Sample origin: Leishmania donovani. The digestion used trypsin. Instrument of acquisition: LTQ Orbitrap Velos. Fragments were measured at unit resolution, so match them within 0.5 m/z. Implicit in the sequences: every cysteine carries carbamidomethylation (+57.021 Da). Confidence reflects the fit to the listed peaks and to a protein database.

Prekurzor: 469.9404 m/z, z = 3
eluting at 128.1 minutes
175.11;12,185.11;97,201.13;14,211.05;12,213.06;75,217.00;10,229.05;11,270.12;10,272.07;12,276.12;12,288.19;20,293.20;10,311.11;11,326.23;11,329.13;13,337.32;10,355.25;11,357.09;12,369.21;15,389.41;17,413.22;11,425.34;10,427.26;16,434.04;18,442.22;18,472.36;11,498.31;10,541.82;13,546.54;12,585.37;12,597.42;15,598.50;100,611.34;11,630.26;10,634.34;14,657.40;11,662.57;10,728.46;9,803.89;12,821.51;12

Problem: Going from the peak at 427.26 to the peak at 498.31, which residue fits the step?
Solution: The gap equals 71.05 and corresponds to alanine (A), which has a residue mass of 71.04.

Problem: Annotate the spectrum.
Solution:
175.11 → y1+ +R
425.34 → y3+ +IH
541.82 → y10++
598.50 → y11++ +L
213.06 → b2+ +VL
326.23 → b3+ +L
427.26 → b4+ +T
498.31 → b5+ +A
185.11 → a2+
611.34 → y5+ or b6+

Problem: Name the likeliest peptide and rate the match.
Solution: VLLTALADADIHR, probability 99%

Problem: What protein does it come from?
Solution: MEX67-like NTF2-like domain-containing protein (CGC20_32535, A0A504XC15), residues 243 to 255 (shared; other genes: 3).

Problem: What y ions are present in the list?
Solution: y1, y3, y10 and y11.